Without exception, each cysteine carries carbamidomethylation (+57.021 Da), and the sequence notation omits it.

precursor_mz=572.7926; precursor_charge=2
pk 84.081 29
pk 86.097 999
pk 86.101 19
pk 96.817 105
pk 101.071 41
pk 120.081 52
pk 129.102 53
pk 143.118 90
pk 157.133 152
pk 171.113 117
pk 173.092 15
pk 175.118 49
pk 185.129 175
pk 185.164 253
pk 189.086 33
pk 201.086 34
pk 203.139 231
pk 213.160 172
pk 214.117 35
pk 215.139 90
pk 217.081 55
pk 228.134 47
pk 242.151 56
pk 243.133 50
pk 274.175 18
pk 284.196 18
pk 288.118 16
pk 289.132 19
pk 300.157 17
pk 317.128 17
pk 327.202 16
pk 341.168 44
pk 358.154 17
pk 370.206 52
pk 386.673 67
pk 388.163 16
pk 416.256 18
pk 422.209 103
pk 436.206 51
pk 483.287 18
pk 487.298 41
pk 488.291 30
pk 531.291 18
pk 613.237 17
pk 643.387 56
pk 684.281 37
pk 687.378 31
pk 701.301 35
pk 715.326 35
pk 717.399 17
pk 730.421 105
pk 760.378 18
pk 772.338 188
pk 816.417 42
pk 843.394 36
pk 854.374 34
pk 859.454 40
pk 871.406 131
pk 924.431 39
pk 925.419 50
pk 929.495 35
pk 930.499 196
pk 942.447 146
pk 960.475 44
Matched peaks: 86.097: imm(L/I), 101.071: imm(Q), 143.118: a2, 171.113: b2, 185.129: y2-H2O, 203.139: y2, 228.134: int(GVA), 242.151: b3, 274.175: y3, 284.196: int(VAL), 317.128: int(CGV), 370.206: b4, 388.163: int(CGVA), 715.326: b7, 772.338: b8, 854.374: b9-NH3, 871.406: b9, 924.431: b10-H2O, 925.419: b10-NH3, 942.447: b10
Best match: AVAQGQCGVALA - 0.99
Elemental formula: C47H81N15O16S
Calculated monoisotopic mass: 1143.5706 Da
Mass error: +0.0 ppm
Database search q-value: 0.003
Precursor neutral mass: 1143.571 Da
Peptide ends: one end was not made by the enzyme
Order not fixed by the main ion series: A1-V2, G5-C7, L11-A12

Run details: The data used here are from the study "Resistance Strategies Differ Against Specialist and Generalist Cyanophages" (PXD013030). Conditions of this sample: organism: Synechococcus; treatment: cyanophage infection. The sample was digested using trypsin. Instrument and fragmentation method: Q Exactive, HCD.